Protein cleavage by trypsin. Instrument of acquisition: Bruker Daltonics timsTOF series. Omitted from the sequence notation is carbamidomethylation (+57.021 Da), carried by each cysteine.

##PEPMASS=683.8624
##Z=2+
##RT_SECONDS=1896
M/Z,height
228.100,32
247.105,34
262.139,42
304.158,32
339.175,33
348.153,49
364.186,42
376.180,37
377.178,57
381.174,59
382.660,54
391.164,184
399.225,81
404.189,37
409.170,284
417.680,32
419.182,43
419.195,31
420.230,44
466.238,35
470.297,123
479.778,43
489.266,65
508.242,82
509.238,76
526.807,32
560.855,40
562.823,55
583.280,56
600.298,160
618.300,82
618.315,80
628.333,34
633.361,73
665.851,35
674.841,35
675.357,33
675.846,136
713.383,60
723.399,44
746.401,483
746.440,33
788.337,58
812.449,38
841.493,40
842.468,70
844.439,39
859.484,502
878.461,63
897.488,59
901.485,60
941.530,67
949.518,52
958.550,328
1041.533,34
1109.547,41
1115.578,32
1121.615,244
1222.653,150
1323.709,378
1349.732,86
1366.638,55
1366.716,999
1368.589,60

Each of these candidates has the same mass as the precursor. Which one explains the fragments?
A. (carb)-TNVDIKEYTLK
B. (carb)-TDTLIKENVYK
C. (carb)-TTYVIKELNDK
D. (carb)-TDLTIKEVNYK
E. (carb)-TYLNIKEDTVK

Answer: C

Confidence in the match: very likely, 90%
Identified fragments:
228.100 → b_2-H2O
262.139 → y_2
364.186 → internal TYV
376.180 → y_3
381.174 → a_3
391.164 → b_3-H2O
409.170 → b_3
470.297 → internal VIKE
479.778 → y_8(2+)
489.266 → y_4
508.242 → b_4
600.298 → y_5-H2O
618.315 → y_5
675.357 → p-NH3(2+)
746.401 → y_6
842.468 → y_7-NH3
859.484 → y_7
878.461 → b_7
941.530 → y_8-NH3
958.550 → y_8
1121.615 → y_9
1222.653 → y_10
1366.716 → p